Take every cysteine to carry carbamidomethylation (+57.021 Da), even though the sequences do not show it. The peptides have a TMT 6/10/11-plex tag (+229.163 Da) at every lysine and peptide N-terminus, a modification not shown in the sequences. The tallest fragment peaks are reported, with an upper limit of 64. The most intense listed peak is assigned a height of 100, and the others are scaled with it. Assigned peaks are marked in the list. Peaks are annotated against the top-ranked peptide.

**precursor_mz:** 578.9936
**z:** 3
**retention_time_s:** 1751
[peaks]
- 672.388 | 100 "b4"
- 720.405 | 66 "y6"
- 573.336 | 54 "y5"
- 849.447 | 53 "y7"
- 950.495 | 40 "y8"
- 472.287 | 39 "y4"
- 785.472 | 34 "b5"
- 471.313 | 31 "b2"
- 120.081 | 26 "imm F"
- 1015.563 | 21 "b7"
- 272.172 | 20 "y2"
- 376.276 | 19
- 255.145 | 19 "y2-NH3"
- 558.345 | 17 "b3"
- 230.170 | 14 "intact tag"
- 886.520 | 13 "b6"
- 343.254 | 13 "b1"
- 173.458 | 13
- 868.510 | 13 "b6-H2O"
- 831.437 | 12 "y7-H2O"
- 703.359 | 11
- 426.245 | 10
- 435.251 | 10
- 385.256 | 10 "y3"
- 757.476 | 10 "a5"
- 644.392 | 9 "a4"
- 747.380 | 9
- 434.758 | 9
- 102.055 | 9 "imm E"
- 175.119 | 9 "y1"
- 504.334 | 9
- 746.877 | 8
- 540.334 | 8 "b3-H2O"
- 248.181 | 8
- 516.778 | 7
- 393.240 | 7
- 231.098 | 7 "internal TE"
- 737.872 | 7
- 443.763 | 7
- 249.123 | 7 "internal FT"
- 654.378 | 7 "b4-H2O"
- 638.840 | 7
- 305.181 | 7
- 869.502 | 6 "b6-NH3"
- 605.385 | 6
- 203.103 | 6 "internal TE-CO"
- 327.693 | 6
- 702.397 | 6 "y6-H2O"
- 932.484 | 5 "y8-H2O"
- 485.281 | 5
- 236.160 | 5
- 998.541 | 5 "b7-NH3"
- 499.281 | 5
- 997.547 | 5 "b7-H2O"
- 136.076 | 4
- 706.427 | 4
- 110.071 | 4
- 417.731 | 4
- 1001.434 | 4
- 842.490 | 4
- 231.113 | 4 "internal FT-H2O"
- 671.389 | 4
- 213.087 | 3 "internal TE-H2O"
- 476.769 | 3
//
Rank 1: LQSNLTEFTSLPR - high
Chemical formula: C74[13C]4H128N19[15N]O24
Precursor error: +4.3 ppm
Share of listed intensity explained: 77%
Cleavages seen: 12 of 12
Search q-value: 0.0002
Protein match: Fibrous sheath-interacting protein 2 (FSIP2, Q5CZC0)
Protein's organism: Homo sapiens
Neutral mass: 1733.959 Da

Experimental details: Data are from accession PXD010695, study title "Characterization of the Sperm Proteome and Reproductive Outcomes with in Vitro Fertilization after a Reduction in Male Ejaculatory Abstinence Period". Species sampled: Homo sapiens. The sample: material: sperm from semen; clinical group: normal. Cleaved with trypsin. The measurements used Orbitrap Fusion as the mass spectrometer and HCD for fragmentation.